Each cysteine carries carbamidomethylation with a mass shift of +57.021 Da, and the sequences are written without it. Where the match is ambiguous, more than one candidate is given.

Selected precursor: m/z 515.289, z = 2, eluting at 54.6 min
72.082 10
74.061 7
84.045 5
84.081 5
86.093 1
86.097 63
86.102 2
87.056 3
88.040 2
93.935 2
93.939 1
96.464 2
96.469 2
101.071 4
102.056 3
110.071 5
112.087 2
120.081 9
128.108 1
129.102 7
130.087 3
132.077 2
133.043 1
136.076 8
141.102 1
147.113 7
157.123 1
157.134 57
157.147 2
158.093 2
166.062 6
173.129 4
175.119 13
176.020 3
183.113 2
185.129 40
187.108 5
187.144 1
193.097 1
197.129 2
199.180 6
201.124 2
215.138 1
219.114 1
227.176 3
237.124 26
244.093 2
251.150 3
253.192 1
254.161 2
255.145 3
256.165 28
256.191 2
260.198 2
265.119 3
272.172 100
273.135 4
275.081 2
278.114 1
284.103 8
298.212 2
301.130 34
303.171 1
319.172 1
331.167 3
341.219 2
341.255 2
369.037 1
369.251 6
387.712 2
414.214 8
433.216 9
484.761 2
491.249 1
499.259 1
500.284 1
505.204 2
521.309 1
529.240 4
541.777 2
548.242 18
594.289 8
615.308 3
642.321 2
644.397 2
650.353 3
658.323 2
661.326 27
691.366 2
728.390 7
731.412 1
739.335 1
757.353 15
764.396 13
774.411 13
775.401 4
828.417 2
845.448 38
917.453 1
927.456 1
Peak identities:
- 86.097: imm. L/I
- 157.134: a2
- 185.129: b2
- 845.448: y8
- 256.165: b3
- 661.326: y6
- 548.242: y5
- 774.411: y7
- 175.119: y1
- 433.216: y4
- 199.180: internal-LI-CO
- 369.251: b4
- 87.056: imm. N
- 331.167: y6++
- 227.176: internal-LI
- 88.040: imm. D
- 112.087: imm. R-NH3
- 298.212: internal-IAL
- 158.093: y1-NH3
- 828.417: y8-NH3
- 341.255: a4
- 387.712: y7++
- 319.172: y3
Match: AIALIDNGSR (prob. 0.99)
Elemental formula: C43H76N14O15
Monoisotopic mass: 1028.5615 Da
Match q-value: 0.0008
From protein: Sec-24.1 (WBGene00103135, A0A2A6BEM5)
Protein's organism: Pristionchus pacificus
Another precursor seems to contribute: YHIDLDPR [z=2] - y2 272.172, b2 301.130, b3 414.214, y4 500.284, b4 529.240, y5 615.308, b5 642.321, y6 728.390, b6 757.353

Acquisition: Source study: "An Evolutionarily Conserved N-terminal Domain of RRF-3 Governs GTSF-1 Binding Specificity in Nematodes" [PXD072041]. The study covers Caenorhabditis briggsae and Pristionchus pacificus. The sample: material: whole animals (gravid adults); genotype: wild type; treatment: IgG control (rabbit IgG); time: adult; extract: immunoprecipitation. Proteins were digested with trypsin. Instrument: Q Exactive Plus; fragmentation: HCD.